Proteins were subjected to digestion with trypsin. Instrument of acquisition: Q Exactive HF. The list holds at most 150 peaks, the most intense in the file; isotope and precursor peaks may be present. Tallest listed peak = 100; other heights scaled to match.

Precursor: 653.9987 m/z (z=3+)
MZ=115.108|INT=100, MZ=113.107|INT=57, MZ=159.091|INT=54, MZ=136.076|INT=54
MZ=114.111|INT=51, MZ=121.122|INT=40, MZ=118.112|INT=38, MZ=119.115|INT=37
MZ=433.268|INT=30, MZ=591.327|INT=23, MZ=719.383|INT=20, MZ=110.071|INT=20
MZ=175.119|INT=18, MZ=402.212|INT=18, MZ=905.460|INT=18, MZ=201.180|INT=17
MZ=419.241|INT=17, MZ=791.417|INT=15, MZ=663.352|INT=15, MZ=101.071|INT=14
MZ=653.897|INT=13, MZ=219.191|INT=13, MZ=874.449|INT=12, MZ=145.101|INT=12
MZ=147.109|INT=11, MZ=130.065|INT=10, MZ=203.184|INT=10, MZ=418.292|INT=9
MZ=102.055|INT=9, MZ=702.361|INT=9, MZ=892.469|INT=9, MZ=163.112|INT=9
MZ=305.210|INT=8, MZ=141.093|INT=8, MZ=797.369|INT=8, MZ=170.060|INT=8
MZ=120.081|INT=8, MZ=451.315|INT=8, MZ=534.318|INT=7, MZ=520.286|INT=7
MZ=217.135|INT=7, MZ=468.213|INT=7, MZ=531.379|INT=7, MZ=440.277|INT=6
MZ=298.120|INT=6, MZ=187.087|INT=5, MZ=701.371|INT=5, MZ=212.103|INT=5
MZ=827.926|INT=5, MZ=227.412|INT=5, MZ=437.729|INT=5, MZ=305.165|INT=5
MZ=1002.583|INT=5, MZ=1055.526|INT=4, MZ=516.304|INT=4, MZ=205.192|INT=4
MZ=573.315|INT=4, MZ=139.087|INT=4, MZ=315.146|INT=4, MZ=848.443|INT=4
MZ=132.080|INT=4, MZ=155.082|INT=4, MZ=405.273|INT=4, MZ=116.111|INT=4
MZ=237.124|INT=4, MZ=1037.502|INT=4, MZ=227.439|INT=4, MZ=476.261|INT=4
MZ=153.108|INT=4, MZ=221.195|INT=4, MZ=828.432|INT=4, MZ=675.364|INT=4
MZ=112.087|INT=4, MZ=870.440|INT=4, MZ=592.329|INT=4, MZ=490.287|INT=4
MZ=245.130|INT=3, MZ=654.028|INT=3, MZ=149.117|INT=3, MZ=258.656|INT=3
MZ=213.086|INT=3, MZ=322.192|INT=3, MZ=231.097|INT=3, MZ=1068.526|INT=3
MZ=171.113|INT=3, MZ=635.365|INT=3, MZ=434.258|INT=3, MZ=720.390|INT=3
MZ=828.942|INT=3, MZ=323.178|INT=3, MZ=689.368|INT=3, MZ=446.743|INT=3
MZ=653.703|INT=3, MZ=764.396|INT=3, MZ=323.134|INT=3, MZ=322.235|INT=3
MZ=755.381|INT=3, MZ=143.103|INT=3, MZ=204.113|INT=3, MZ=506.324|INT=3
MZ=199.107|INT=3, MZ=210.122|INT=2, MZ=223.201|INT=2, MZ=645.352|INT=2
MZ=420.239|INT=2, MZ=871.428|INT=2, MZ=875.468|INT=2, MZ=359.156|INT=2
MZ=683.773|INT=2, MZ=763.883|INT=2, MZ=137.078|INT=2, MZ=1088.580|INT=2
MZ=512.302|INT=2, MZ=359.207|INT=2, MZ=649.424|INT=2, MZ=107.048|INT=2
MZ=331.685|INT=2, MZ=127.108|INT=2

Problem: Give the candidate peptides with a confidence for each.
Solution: [iTRAQ8plex]-QTEQTYWQATPFR 99%

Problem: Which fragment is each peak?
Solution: y1+ 175.119; y2+ 322.192; y3+ 419.241; y3++ 210.122; y4+ 520.286; y5+ 591.327; y6+ 719.383; y7+ 905.460; y8+ 1068.526; b1+ 433.268; b2+ 534.318; b3+ 663.352; b4+ 791.417; b5+ 892.469; b6+ 1055.526; y2-NH3+ 305.165; y3-NH3+ 402.212; y5-H2O+ 573.315; y6-H2O+ 701.371; y6-NH3+ 702.361; b2-H2O+ 516.304; b3-H2O+ 645.352; b5-H2O+ 874.449; b6-H2O+ 1037.502; a1+ 405.273; a2+ 506.324; a3+ 635.365; internal TP-CO 171.113; internal TP 199.107; internal TE-H2O 213.086; internal PF-CO 217.135; internal TE 231.097; internal PF 245.130; internal WQ 315.146; internal TEQ 359.156; immonium Q 101.071; immonium E 102.055; immonium R-NH3 112.087; immonium Y 136.076; immonium W 159.091; tag ion 305.210; reporter ion 113.107; reporter ion 114.111; reporter ion 115.108; reporter ion 116.111; reporter ion 118.112; reporter ion 119.115; reporter ion 121.122; immonium Y isotope 137.078; y5+ isotope 592.329; y6+ isotope 720.390

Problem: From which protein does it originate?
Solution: Thrombospondin-3 (THBS3, A0A452ETB2), residues 813 to 825; number of other genes with the same peptide: 2.

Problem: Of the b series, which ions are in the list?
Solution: b1, b2, b3, b4, b5 and b6.

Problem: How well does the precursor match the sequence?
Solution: m/z calculated: 654.0004. Resulting error: -2.6 ppm.